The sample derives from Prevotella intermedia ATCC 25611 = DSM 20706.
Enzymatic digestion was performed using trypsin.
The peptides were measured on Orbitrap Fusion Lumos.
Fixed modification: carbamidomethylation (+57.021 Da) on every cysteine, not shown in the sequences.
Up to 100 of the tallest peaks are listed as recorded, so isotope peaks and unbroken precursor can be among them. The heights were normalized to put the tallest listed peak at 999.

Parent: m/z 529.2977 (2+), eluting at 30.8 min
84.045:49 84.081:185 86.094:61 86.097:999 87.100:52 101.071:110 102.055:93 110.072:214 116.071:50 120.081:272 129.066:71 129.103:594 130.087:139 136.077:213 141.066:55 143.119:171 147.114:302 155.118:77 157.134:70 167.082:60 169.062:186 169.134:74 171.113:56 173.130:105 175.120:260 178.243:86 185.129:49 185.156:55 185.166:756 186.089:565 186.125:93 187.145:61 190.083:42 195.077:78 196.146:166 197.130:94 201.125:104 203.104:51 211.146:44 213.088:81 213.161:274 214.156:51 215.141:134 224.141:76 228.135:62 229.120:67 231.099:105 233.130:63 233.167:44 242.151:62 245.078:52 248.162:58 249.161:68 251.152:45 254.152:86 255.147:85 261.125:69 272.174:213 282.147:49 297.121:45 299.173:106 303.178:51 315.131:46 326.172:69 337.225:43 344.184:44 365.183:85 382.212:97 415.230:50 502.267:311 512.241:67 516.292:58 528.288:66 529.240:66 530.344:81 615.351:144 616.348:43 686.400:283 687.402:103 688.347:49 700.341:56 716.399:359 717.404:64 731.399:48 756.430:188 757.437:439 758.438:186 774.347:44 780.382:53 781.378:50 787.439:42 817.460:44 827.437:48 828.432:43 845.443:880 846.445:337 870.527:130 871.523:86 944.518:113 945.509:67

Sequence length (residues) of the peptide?
9 amino acid residues.

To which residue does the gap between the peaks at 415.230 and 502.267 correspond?
The distance between the peaks is 87.037, which fits the residue mass of serine (S), 87.032.

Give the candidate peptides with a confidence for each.
IVETISE(me)PR
Reliability: 0.90

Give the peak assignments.
175.120 is y1; 272.174 is y2; 415.230 is y3; 502.267 is y4; 615.351 is y5; 716.399 is y6; 845.443 is y7; 944.518 is y8; 213.161 is b2; 255.147 is y2-17; 299.173 is y5-18^2+; 827.437 is y7-18; 185.166 is a2; 326.172 is int ETI-18; 344.184 is int ETI; 84.045 is imm(E-18); 86.097 is imm(L/I); 102.055 is imm(E); 87.100 is imm(L/I) isotope; 717.404 is y6 isotope; 846.445 is y7 isotope

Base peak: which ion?
The annotation at m/z 86.097 is imm(L/I), which stands for the immonium ion of leucine or isoleucine.

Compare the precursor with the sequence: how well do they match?
Calc. m/z 529.2980, error -0.6 ppm.

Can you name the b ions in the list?
b2.